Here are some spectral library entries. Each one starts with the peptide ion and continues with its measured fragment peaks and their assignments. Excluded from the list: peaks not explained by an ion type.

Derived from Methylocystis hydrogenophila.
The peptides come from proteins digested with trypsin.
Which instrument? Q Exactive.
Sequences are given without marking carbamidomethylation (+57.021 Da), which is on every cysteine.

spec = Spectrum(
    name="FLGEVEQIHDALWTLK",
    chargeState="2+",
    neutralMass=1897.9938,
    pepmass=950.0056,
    mz=np.array([147.113, 159.092, 187.072, 233.165, 260.197, 261.160, 286.140, 300.153, 318.181, 361.245, 419.230, 447.224, 546.294, 547.326, 677.358, 726.895, 731.449, 803.393, 811.413, 819.928, 846.460, 876.477, 916.480, 941.492, 983.531, 1053.541, 1096.616, 1168.559, 1207.644, 1224.674, 1239.597, 1352.687, 1353.713, 1452.792, 1538.774, 1638.846, 1639.826]),
    h=np.array([39, 23, 16, 71, 29, 56, 31, 18, 26, 43, 14, 38, 16, 35, 18, 24, 25, 17, 21, 59, 54, 15, 14, 21, 100, 14, 39, 14, 19, 34, 22, 32, 75, 26, 15, 34, 31]),
    annotation=["y1", "Imm-W", "int. GE", "a2", "y2", "b2", "int. GEV", "int. LGE", "b3", "y3", "a4", "b4", "b5", "y4", "y11++", "y12++", "y6", "b7", "b14-H2O++", "y14++", "y7", "y15++", "b8", "p-NH3++", "y8", "b9", "y9", "b10", "y10-NH3", "y10", "b11", "b12", "y11", "y12", "b13", "y14", "b14"]
)
Confidence: almost certain

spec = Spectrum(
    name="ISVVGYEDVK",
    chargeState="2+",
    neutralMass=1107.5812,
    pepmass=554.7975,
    mz=np.array([84.045, 84.081, 86.097, 102.055, 129.102, 130.087, 136.076, 147.113, 159.113, 171.149, 173.129, 183.113, 187.108, 199.144, 201.123, 221.092, 246.181, 282.181, 286.177, 300.192, 361.208, 465.161, 490.250, 635.303, 653.315, 710.335, 809.404, 908.472, 995.504]),
    h=np.array([10, 3, 100, 13, 7, 3, 5, 8, 6, 13, 20, 9, 5, 5, 24, 4, 13, 32, 2, 10, 6, 6, 5, 2, 7, 49, 41, 22, 26]),
    annotation=["Imm-E-H2O", "Imm-K-NH3", "Imm-L/I", "Imm-E", "y1-H2O", "y1-NH3", "Imm-Y", "y1", "int. SV-CO", "int. VV-CO", "a2", "b2-H2O", "int. SV", "int. VV", "b2", "int. GY", "y2", "b3-H2O", "int. SVV", "b3", "y3", "int. GYED", "y4", "y5-H2O", "y5", "y6", "y7", "y8", "y9"]
)
Confidence: almost certain